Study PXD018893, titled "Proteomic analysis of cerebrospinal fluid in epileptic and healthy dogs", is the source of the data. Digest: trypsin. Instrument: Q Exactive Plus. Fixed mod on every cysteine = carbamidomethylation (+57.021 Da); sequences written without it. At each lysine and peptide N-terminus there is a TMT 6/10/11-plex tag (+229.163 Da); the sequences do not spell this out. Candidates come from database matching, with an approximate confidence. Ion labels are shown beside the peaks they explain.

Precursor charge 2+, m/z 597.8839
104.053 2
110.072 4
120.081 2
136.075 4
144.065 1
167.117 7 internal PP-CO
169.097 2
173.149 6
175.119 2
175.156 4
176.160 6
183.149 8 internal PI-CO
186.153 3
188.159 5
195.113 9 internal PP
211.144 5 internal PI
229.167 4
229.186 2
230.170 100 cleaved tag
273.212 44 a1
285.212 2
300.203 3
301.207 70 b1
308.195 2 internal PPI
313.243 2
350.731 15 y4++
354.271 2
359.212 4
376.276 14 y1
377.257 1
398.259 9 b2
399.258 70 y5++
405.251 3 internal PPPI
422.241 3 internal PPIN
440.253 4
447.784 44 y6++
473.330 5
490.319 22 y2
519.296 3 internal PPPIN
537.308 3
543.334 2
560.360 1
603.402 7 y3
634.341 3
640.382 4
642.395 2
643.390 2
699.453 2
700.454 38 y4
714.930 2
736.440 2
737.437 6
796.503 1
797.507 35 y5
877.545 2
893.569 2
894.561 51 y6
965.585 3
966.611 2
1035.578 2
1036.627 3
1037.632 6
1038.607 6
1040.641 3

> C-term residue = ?
The residue is lysine (K).

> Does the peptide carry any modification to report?
Modifications to report: none.

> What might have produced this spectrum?
APPPINK
Conf.: 0.99